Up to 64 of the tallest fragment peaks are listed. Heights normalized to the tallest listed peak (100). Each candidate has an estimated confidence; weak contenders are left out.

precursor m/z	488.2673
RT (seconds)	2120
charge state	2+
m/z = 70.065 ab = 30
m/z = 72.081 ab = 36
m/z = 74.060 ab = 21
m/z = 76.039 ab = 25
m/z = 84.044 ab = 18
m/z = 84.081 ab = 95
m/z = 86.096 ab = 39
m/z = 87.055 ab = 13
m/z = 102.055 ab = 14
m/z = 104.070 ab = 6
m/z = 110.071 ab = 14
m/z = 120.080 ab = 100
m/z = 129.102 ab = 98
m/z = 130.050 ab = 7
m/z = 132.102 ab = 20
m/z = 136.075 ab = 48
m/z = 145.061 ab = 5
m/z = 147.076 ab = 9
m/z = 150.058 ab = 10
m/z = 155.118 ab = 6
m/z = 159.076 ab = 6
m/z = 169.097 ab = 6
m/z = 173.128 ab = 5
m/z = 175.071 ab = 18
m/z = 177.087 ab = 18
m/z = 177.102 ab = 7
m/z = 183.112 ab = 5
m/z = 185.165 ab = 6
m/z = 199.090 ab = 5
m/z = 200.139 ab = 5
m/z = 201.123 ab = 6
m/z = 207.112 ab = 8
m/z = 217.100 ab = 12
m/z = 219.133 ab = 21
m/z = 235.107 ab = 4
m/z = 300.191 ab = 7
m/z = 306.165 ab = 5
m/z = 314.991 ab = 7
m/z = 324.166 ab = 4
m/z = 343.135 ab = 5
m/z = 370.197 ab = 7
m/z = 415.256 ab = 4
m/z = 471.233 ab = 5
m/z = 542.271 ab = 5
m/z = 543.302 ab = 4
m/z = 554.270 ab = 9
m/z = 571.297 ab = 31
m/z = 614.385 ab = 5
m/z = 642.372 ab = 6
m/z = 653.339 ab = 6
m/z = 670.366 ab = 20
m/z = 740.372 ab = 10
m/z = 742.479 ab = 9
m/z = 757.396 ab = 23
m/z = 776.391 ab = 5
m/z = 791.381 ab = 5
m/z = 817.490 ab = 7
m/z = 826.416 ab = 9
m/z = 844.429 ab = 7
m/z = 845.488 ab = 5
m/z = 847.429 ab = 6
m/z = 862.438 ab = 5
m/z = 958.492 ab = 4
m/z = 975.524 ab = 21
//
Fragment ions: 132.102 y1; 219.133 y2; 306.165 y3; 776.391 y7; 847.429 y8; 200.139 b2; 571.297 b5; 670.366 b6; 757.396 b7; 844.429 b8; 201.123 y2-H2O; 183.112 b2-NH3; 554.270 b5-NH3; 653.339 b6-NH3; 740.372 b7-NH3; 370.197 b7-H2O++; 826.416 b8-H2O; 543.302 a5; 642.372 a6; 975.524 prec; 324.166 SHV internal; 471.233 FSHV internal; 72.081 Imm-V; 84.081 Imm-K-NH3; 86.096 Imm-L/I; 110.071 Imm-H; 120.080 Imm-F
Best candidate: KAFSHVSSL (secure, 99%)
Modifications: none
Precursor mass error: +1.6 ppm
Bond coverage: 6 of 8
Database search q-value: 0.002
Species: Homo sapiens
Observed mass: 974.520 Da

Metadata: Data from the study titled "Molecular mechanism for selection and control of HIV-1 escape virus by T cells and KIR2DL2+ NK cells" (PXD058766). Species in the dataset: Homo sapiens and Human immunodeficiency virus 1. Experimental condition: strain: CD4.221-C*12:02; material: B lymphoblastoid cells; treatment: HIV-1 NL4-3 infection; genotype: virus wild type; time: 3 days post infection; extract: HLA class I peptides (W6/32 immunoprecipitation); fraction: odd fraction pool. These are peptides measured without any protease digest. The measurements were made on Q Exactive HF.